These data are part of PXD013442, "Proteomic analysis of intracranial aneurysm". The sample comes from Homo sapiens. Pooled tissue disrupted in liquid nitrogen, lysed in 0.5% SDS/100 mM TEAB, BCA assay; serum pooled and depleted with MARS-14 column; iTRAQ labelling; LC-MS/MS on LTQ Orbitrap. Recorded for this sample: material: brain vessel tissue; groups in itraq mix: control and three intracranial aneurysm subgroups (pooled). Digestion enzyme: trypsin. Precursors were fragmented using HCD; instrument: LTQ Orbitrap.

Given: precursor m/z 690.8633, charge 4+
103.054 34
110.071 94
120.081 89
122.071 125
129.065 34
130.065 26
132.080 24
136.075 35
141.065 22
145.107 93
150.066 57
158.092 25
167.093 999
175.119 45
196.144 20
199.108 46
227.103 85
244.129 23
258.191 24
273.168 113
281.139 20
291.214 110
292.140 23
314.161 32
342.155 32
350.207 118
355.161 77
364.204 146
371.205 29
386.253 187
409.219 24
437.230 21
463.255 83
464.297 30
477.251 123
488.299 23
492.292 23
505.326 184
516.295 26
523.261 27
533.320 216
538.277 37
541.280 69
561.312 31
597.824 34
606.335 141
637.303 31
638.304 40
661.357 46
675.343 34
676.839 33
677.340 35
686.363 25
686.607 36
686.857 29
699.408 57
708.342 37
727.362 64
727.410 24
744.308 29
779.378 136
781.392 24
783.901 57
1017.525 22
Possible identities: {"[iTRAQ4plex]-QLFH[Carbamidomethyl]PEQLITGK[iTRAQ4plex]EDAANNYAR": 0.90}
PTMs: an iTRAQ 4-plex tag on the N-terminus, carbamidomethylation on H4 and an iTRAQ 4-plex tag on K12
Chemical formula: C116[13C]6H190N34[15N]2O37
Precursor error: +0.2 ppm
Intensity explained: 49%
Measured neutral mass: 2759.424 Da
Stretches of unproven order: P5-E6, G11-D14, Y19-A20
Peak assignments: immonium H 110.071 | immonium F 120.081 | immonium Y 136.075 | y1-NH3 158.092 | y1 175.119 | int PE-CO 199.108 | int PE 227.103 | b1 273.168 | int H[Carbamidomethyl]P 292.140 | int FH[Carbamidomethyl]-CO 314.161 | int FH[Carbamidomethyl] 342.155 | int PEQ 355.161 | b4^2+ 364.204 | b2 386.253 | y3 409.219 | b6^2+ 477.251 | a3 505.326 | b3-NH3 516.295 | y4 523.261 | b3 533.320 | b7^2+ 541.280 | b8^2+ 597.824 | y5 637.303 | b14^3+ 661.357 | y11^2+ 676.839 | y11^2+ iso1 677.340 | p-H2O^4+ 686.363 | p-NH3^4+ 686.607 | p-NH3^4+ iso1 686.857 | y6 708.342 | y12^2+ 727.362 | y7 779.378 | y13^2+ 783.901 | y17^2+ 1017.525